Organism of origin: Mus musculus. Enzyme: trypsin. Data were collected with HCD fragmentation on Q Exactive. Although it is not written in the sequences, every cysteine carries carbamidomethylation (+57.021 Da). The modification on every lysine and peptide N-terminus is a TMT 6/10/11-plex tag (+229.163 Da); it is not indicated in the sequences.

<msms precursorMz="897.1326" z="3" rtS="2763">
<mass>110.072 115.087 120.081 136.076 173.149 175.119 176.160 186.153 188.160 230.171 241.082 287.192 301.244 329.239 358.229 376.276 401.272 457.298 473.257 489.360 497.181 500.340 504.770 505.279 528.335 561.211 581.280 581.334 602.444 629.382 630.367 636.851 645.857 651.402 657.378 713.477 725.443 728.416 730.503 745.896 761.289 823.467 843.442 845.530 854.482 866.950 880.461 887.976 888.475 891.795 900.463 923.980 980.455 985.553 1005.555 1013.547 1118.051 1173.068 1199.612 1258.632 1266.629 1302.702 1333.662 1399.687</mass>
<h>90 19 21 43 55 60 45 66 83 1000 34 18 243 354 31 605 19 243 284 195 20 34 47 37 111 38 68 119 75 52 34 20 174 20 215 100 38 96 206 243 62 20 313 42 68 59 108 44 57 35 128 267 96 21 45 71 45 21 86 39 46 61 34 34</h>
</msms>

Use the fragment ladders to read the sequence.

Precursor neutral mass is 2688.376 Da (m/z 897.1326, charge state 3+).

Start at 19.018 (water plus a proton) and follow the y series from the C-terminus:
y1 376.276: +357.258 = K(+229.16)
y2 489.360: +113.084 = L/I
y3 602.444: +113.084 = L/I
y4 730.503: +128.059 = Q
y5 845.530: +115.027 = D
y6 1005.555: +160.025 = C(+57.02)
MH+ - last y ion: 1683.83 = a gap that this step does not resolve

b ions read from the N-terminal end; the starting point is a proton (1.007):
b1 329.239: +328.232 = V with the terminal +229.16
b2 457.298: +128.059 = Q
b3 528.335: +71.037 = A
b4 657.378: +129.043 = E
b5 728.416: +71.038 = A
b6 843.442: +115.026 = D
b7 900.463: +57.021 = G
b8 1013.547: +113.084 = L/I
b(n) 1199.612: +186.065 = perhaps W, or A + D, or E + G (order unknown)
b(n) 1399.687: +200.075 = perhaps A + E (order unknown)

Between the cleavages of b 1399.687 and y 1005.555, by the precursor mass: 285.15 = perhaps E + R, or V + W (order unknown)

That gives VQAEADGL[gap 186.065][gap 200.075][gap 285.15]CDQLLK; these steps do not settle the rest. Each L may be isoleucine.

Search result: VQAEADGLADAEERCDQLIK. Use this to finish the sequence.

AD weighs 186.064, for the gap of 186.065.
AE weighs 200.080, for the gap of 200.075.
ER weighs 285.144, for the gap of 285.15.
Calculated mass 2688.379 Da; observed 2688.376 Da.

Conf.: near certain, 99%
Assigned peaks:
  230.171 tag ion
  301.244 a1
  329.239 b1
  376.276 y1
  457.298 b2
  489.360 y2
  500.340 a3
  528.335 b3
  561.211 int. ERCD
  581.334 y7++
  602.444 y3
  629.382 a4
  636.851 y8-H2O++
  645.857 y8++
  657.378 b4
  713.477 y4-NH3
  728.416 b5
  730.503 y4
  745.896 y10++
  843.442 b6
  845.530 y5
  900.463 b7
  923.980 y14++
  980.455 b16++
  985.553 a8
  1005.555 y6
  1013.547 b8
  1199.612 b10
  1399.687 b12